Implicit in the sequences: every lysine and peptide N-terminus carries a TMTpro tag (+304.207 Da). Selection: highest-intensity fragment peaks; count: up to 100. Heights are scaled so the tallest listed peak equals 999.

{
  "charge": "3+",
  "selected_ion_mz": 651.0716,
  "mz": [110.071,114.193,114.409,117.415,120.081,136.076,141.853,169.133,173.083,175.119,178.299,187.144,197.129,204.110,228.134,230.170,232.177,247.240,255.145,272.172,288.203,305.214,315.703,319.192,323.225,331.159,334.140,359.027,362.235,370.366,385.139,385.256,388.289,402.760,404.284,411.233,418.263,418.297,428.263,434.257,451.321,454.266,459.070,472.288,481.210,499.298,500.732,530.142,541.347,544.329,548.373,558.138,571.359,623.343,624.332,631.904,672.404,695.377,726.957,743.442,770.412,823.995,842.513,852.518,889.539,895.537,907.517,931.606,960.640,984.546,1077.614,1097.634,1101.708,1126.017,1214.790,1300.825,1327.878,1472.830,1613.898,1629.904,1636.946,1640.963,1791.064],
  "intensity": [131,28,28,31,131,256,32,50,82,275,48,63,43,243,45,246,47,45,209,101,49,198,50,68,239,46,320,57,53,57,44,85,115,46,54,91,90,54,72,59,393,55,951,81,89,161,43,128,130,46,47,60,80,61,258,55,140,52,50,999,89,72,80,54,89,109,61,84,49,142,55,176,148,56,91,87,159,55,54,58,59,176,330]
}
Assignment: GFDILGIKPVQR, 0.90
Precursor error: +0.9 ppm
Backbone bonds with an ion: 8 of 11
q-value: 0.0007
Protein: Arginine--tRNA ligase, cytoplasmic (Rars1, Q9D0I9)
Residues: 648-659
Taxon: Mus musculus
Precursor neutral mass: 1950.193 Da
Order not shown by the fragments: F2-D3, P9-Q11
Ion assignments:
  175.119 y1
  499.298 y4
  931.606 y5
  1101.708 y7
  1214.790 y8
  1327.878 y9
  362.235 b1
  624.332 b3
  907.517 b6
  726.957 b8^2+
  120.081 Imm-F
  305.214 tag ion

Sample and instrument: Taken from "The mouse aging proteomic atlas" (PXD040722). Origin (species): Mus musculus. Recorded for this sample: strain: C57BL/6J; genotype: wild type; mixed in run: ages 6, 15, 24 and 30 months. Cleaved with trypsin. Measured on Orbitrap Fusion Lumos.